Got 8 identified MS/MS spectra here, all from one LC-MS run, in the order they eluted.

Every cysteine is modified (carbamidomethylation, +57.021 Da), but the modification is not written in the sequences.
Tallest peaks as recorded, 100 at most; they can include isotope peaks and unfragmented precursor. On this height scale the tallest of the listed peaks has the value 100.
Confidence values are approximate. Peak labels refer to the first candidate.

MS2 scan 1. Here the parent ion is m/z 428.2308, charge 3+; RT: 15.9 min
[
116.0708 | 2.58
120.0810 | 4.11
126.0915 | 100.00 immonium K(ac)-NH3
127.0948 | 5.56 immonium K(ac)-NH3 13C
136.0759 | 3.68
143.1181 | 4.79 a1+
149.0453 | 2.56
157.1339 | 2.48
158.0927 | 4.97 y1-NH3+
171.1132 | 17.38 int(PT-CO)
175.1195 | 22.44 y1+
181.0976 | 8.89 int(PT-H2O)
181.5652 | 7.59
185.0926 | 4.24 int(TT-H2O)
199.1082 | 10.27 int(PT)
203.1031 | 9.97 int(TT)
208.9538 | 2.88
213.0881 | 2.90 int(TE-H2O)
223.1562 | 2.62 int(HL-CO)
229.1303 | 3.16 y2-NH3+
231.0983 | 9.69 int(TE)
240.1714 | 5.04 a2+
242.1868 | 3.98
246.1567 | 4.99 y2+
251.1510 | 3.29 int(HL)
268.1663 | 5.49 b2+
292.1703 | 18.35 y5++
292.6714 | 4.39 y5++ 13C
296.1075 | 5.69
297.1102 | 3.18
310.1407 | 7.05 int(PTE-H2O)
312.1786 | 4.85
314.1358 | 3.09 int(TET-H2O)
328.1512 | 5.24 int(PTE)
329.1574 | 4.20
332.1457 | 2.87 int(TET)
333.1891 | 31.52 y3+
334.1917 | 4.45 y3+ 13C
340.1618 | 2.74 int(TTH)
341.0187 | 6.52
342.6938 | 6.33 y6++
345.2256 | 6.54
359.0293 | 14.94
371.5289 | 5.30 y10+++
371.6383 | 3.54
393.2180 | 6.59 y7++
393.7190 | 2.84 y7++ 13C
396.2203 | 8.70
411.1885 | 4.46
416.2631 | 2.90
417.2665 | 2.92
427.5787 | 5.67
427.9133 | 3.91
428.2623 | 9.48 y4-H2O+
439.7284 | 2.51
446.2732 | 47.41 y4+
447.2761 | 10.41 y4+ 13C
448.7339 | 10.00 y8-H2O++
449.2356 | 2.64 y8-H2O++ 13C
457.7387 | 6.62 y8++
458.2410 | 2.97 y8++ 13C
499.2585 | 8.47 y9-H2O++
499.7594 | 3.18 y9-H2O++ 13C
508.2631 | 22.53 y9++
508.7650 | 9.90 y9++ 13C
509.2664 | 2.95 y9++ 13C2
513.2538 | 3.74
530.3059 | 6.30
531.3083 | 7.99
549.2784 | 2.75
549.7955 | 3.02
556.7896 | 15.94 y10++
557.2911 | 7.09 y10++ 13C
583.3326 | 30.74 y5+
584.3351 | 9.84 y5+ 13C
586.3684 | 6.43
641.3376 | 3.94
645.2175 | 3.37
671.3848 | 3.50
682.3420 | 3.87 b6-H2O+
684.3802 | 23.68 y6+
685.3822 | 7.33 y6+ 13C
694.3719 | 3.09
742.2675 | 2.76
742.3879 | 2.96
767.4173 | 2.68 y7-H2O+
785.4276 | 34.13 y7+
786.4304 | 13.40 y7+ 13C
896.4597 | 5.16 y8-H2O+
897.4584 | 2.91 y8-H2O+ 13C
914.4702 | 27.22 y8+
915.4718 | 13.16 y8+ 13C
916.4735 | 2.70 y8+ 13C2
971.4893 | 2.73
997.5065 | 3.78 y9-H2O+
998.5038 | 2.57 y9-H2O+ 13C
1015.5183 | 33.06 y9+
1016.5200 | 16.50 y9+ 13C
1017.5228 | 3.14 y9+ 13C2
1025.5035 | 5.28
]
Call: K[Acetyl]PTETTHLSAR
Confidence: 95%

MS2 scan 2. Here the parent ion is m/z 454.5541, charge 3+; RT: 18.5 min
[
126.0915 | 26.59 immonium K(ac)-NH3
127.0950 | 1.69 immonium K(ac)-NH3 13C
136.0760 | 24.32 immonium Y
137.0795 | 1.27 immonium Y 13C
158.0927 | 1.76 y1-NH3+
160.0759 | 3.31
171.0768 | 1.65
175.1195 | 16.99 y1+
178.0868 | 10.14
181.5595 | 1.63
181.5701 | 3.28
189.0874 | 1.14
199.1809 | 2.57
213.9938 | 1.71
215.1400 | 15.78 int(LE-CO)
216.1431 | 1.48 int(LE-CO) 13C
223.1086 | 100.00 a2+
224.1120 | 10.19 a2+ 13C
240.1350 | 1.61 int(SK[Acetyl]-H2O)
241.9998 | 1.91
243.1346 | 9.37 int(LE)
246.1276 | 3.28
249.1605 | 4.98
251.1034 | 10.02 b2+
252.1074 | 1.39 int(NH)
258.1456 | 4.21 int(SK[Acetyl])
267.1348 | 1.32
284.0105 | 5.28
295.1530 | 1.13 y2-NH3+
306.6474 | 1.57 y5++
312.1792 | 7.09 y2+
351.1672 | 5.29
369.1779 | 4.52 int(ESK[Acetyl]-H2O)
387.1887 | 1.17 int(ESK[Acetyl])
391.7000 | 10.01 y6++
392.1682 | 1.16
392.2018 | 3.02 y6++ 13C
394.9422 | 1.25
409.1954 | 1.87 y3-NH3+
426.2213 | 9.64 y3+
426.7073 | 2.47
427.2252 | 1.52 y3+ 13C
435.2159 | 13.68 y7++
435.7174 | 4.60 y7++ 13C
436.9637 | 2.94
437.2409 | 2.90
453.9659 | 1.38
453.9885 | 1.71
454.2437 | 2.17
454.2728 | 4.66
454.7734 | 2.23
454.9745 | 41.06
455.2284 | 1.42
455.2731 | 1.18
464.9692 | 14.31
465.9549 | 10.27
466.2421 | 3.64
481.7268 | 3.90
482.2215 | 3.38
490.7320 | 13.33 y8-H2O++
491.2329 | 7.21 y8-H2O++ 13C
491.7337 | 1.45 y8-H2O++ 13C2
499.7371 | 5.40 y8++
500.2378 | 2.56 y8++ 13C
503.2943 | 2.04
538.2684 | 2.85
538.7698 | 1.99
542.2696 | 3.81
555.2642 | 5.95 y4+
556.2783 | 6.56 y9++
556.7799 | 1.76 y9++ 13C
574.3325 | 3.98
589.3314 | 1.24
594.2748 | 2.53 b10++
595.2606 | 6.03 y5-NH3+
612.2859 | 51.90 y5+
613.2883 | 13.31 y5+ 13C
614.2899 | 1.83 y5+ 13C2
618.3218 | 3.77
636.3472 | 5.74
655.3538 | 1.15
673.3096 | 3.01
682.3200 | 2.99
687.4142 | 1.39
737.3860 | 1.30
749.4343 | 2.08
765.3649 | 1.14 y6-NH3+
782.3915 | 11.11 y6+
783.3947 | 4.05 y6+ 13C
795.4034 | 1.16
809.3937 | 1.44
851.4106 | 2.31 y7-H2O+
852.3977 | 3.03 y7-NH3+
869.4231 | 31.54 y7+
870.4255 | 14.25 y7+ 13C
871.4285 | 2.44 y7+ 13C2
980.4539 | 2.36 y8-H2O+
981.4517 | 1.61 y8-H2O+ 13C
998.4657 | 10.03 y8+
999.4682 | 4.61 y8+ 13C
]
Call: SYLESK[Acetyl]GENHR
Confidence: 99%

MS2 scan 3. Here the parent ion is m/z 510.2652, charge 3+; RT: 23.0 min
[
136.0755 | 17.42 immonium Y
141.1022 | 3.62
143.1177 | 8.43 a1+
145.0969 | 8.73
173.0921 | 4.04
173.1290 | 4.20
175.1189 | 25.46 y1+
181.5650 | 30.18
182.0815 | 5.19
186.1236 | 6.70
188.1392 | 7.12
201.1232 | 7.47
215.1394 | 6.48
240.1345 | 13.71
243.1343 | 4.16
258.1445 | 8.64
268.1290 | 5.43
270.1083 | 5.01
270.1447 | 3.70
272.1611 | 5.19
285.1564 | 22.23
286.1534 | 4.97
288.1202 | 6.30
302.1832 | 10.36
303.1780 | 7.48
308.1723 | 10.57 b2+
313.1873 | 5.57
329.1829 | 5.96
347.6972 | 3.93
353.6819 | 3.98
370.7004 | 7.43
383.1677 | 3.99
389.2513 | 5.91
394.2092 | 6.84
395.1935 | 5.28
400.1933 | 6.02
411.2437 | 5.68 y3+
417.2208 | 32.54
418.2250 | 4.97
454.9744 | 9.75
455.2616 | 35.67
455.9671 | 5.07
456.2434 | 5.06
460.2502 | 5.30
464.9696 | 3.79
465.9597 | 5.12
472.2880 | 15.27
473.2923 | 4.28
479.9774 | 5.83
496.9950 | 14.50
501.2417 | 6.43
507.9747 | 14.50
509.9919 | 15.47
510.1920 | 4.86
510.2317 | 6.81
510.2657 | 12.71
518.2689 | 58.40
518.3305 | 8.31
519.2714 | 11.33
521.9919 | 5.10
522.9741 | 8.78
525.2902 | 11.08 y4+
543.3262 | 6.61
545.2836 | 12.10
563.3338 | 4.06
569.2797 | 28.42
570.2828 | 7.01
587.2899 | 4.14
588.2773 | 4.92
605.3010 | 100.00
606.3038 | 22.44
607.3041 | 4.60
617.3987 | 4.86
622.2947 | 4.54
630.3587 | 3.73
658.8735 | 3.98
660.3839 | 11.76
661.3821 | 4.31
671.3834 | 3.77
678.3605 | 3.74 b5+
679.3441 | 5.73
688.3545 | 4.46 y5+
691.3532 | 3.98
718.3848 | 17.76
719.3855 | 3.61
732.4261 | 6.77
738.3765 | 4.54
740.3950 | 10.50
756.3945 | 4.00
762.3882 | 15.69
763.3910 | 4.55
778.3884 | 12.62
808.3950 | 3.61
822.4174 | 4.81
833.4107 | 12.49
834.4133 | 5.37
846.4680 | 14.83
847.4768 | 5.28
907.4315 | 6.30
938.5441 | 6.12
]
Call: K[Acetyl]HIQEYYNHVR
Confidence: 90%

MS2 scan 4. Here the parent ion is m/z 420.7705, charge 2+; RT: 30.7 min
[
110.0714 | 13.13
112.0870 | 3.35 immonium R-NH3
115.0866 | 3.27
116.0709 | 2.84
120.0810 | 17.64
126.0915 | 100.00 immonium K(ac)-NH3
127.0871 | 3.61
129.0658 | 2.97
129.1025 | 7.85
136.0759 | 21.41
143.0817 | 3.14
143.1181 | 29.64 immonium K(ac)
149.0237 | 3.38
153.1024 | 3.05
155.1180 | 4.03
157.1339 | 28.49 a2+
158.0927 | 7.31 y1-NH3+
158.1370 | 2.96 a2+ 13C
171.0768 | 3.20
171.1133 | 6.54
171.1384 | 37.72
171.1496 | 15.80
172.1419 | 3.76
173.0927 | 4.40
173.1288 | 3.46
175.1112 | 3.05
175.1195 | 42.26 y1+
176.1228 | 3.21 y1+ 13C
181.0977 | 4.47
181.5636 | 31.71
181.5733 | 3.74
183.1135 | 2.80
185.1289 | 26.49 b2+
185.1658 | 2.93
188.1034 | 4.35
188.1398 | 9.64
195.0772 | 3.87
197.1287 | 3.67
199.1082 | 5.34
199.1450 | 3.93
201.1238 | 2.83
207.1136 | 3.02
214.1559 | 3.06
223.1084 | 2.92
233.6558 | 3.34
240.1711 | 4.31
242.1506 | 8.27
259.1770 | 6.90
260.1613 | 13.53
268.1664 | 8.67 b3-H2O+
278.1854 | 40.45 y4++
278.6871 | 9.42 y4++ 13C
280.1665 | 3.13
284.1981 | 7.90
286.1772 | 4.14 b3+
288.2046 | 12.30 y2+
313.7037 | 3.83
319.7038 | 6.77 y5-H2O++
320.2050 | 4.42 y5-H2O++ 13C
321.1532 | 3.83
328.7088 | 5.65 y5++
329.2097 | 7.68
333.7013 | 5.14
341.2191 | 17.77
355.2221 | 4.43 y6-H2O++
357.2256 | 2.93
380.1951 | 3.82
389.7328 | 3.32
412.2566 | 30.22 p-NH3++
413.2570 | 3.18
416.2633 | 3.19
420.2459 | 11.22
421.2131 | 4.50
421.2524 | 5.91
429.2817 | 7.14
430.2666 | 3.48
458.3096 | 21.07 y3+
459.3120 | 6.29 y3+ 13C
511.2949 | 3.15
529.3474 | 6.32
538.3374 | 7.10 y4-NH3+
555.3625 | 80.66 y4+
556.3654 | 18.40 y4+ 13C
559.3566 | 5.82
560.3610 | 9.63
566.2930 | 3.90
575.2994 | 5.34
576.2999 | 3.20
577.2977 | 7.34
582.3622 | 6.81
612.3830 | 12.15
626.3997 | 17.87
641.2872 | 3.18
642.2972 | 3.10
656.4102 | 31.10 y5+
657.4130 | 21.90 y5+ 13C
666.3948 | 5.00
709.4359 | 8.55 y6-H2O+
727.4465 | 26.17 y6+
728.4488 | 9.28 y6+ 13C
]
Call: LATPK[Acetyl]IR
Confidence: 99%

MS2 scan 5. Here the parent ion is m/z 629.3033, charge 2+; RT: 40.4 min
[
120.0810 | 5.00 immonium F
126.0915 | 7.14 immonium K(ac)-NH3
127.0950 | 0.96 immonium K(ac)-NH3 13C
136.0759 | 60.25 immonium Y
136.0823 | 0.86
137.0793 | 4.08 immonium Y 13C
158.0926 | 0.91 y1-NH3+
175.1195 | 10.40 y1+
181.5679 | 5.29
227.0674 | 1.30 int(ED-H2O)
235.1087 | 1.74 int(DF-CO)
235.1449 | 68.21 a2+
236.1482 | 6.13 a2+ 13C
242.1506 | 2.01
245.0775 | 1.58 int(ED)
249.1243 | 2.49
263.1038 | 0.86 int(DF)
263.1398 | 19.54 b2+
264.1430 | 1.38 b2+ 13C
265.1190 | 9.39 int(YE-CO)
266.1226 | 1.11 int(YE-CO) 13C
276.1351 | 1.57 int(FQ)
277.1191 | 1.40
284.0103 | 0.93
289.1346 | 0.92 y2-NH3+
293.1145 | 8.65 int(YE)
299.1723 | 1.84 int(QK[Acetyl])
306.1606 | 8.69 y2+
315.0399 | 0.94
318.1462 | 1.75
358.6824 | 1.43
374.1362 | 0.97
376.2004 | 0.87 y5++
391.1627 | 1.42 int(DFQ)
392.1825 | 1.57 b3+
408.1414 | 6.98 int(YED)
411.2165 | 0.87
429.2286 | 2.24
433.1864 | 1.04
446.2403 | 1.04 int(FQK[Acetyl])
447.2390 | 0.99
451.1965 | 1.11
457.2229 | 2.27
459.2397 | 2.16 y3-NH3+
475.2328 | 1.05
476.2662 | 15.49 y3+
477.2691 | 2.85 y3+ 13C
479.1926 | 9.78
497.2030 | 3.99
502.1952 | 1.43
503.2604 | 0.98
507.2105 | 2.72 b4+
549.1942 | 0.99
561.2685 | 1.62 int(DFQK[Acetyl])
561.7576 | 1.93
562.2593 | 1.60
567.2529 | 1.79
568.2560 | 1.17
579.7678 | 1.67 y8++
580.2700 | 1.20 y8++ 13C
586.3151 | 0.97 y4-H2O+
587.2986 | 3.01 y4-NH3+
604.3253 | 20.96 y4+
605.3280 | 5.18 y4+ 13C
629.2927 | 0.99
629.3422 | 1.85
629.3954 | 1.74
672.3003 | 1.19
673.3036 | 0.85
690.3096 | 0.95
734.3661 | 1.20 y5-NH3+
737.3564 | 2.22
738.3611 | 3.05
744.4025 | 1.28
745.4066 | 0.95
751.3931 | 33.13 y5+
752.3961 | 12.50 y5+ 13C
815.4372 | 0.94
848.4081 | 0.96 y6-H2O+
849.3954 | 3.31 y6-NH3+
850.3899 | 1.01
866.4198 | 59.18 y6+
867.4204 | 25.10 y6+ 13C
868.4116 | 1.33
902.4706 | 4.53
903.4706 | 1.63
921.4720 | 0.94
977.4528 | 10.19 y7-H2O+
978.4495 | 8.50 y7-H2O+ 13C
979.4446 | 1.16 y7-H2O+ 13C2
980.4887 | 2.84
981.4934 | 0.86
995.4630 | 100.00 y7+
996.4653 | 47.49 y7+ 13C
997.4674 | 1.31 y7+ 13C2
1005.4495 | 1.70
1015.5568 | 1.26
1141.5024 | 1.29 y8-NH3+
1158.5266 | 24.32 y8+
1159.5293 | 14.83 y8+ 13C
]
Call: VYEDFQK[Acetyl]MR
Confidence: 99%

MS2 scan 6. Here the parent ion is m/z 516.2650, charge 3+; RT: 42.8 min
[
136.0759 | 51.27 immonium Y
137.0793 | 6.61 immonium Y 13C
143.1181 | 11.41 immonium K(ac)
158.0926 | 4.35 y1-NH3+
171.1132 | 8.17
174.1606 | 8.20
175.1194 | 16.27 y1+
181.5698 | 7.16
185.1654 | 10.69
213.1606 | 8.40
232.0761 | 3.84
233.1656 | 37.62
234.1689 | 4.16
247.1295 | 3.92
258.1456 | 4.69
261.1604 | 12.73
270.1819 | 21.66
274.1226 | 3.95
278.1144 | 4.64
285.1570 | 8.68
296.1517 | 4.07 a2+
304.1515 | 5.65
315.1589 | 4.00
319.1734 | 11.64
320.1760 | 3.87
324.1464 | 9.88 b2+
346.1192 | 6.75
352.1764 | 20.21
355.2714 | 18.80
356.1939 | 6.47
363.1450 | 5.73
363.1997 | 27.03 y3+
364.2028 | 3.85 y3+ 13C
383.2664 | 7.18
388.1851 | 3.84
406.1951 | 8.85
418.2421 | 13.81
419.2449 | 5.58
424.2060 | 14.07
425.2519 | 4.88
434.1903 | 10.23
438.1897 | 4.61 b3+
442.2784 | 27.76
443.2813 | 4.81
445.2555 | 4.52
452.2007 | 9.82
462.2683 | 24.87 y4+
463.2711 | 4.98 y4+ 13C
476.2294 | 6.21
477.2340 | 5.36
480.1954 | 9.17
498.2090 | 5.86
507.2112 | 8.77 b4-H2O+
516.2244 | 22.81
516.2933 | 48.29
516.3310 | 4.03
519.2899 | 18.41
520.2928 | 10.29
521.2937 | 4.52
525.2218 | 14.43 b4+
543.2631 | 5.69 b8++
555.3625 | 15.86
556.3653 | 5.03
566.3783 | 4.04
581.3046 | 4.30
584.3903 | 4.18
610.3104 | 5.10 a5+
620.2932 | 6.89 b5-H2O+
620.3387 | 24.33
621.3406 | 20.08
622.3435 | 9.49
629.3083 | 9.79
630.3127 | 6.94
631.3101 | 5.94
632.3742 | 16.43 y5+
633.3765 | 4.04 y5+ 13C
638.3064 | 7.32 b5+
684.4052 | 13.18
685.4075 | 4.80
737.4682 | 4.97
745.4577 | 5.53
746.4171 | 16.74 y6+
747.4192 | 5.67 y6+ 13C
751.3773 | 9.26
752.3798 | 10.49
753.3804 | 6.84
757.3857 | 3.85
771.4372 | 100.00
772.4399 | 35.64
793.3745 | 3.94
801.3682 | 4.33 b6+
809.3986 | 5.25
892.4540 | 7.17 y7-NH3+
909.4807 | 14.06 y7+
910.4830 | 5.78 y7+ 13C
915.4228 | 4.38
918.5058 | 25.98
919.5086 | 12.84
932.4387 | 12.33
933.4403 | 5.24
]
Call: HWNSIYNK[Acetyl]VSTR
Confidence: 99%

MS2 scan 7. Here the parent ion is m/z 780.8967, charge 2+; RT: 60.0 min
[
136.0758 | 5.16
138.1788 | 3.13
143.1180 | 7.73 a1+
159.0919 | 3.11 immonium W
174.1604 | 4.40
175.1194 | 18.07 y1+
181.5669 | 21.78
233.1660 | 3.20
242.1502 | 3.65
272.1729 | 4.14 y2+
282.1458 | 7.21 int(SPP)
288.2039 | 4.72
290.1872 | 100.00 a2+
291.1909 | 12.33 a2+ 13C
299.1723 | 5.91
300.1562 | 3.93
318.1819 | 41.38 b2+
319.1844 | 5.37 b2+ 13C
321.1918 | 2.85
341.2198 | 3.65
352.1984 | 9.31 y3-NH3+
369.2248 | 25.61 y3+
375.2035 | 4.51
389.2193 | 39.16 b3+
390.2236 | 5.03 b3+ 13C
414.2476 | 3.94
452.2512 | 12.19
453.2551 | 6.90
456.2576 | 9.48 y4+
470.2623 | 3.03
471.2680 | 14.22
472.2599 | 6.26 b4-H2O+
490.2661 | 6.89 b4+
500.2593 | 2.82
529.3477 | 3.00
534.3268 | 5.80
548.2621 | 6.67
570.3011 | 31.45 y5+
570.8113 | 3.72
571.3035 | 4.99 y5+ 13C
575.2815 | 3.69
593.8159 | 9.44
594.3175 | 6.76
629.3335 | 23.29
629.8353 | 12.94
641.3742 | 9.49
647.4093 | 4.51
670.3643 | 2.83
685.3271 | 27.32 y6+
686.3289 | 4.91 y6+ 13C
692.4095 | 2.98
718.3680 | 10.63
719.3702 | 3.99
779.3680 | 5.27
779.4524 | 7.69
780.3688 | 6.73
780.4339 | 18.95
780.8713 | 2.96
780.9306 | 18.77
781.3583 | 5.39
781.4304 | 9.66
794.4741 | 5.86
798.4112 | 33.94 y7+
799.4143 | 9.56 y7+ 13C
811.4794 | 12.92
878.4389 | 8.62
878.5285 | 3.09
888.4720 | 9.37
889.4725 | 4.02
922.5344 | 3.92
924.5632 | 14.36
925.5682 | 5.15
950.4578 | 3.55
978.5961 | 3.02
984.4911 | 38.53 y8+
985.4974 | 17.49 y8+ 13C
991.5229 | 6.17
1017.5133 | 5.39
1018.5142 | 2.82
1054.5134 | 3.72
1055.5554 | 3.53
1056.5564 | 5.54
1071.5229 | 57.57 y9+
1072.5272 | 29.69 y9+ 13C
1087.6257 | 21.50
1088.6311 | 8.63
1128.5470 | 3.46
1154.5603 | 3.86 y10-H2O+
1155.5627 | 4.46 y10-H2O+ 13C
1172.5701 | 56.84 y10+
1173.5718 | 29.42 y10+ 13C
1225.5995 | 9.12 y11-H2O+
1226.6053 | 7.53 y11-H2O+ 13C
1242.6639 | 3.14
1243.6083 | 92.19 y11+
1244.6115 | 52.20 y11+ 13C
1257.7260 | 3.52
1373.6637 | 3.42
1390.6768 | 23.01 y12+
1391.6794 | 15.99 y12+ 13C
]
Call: K[Acetyl]FATSWLDNSPPR
Confidence: 99%

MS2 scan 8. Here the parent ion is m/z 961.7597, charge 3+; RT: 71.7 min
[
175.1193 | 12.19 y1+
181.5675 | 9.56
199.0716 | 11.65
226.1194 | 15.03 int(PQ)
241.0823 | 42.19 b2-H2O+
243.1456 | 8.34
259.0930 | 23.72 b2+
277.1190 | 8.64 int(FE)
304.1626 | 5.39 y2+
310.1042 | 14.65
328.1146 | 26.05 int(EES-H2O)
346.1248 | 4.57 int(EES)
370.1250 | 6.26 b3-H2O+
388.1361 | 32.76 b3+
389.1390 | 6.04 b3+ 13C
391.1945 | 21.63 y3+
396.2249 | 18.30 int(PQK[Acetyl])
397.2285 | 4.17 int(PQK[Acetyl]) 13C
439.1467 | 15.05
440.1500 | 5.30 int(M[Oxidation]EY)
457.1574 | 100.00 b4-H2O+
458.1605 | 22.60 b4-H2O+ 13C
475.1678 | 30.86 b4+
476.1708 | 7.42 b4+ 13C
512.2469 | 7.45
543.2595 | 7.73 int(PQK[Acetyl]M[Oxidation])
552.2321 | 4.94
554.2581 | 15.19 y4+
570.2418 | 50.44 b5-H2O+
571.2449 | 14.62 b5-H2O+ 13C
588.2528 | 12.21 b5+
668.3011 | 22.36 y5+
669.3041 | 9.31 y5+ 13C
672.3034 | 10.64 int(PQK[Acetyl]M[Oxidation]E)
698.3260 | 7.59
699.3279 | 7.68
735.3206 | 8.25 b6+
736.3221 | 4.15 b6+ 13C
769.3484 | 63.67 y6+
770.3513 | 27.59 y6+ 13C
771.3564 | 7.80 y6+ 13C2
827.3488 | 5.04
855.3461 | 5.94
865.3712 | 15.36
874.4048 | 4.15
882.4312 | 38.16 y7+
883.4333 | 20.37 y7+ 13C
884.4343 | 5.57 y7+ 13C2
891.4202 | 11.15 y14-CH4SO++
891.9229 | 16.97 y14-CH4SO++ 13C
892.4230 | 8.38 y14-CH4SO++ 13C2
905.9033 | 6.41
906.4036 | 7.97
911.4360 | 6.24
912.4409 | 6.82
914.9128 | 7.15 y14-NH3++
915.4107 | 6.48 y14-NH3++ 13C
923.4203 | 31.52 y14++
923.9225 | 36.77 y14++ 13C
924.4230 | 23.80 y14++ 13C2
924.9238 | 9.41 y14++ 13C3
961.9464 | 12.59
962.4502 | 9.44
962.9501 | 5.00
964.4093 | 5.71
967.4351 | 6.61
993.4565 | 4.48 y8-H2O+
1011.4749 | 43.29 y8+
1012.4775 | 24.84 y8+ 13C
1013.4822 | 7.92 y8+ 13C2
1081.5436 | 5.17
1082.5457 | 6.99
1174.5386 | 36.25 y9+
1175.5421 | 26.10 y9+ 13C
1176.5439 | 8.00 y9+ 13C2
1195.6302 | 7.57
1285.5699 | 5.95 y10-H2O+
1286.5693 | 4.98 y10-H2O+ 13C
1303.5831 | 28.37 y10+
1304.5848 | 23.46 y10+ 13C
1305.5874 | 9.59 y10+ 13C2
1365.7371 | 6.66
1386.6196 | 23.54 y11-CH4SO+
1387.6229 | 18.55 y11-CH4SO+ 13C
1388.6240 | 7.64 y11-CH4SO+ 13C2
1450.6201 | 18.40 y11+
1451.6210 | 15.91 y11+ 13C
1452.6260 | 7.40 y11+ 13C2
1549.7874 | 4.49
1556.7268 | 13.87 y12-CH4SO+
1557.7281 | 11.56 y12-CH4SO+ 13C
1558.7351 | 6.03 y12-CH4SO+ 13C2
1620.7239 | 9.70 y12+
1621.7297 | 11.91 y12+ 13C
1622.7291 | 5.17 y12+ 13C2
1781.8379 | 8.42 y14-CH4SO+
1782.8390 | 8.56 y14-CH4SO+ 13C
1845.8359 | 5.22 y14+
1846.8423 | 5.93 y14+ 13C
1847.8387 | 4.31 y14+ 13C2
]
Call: [Acetyl]-SEESLFESSPQK[Acetyl]M[Oxidation]EYEITNYSER
Confidence: 99%

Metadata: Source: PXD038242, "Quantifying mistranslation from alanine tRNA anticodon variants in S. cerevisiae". The sample originates from Saccharomyces cerevisiae. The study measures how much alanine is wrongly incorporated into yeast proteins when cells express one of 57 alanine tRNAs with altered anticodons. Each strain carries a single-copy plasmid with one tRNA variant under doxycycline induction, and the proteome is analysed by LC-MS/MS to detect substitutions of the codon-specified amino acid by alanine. The sample: material: cells; medium: medium lacking leucine and uracil. The digestion used trypsin. These are HCD spectra acquired on Orbitrap Eclipse.